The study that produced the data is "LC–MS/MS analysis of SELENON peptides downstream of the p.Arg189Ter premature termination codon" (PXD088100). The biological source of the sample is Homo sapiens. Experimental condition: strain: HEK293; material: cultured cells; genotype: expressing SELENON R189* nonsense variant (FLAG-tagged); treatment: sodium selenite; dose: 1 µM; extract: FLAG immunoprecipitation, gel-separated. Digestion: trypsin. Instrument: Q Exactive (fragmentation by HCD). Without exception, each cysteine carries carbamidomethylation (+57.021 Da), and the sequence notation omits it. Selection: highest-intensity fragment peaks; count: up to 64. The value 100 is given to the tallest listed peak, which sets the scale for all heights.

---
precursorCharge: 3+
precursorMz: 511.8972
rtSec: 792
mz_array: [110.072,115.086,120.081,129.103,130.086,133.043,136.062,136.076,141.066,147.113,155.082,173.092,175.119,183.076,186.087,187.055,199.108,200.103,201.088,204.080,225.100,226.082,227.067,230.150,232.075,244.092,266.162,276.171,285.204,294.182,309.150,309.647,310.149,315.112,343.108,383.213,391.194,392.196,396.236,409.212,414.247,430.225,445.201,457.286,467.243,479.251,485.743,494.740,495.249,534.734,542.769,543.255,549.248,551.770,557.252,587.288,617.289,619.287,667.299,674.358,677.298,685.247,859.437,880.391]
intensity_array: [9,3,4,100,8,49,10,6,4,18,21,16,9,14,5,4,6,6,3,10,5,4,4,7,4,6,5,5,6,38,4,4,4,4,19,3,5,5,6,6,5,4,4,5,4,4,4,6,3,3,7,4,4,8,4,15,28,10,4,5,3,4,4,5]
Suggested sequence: EACANENAHKDFK
Conf.: very strong
Modified residues: only the fixed ones | Chemical formula: C63H96N20O23S | Theoretical neutral mass: 1532.6678 Da | Precursor error: +1.3 ppm | Explained intensity: 60% | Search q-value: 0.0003 | Species: Homo sapiens | Neutral mass: 1532.670 Da
Fragment annotation:
imm H 110.072
imm F 120.081
y(1)-H2O 129.103
y(1)-NH3 130.086
imm C(cam) 133.043
y(1) 147.113
a(2) 173.092
b(2)-H2O 183.076
b(2) 201.088
y(2)-H2O 276.171
y(2) 294.182
b(3)-H2O 343.108
y(3)-H2O 391.194
y(3) 409.212
y(7)^2 430.225
y(11)^3 445.201
y(8)-H2O^2 485.743
y(8)^2 494.740
y(9)-H2O^2 542.769
y(9)-NH3^2 543.255
y(9)^2 551.770
y(10)^2 587.288
y(11)^2 667.299
y(5) 674.358
y(7) 859.437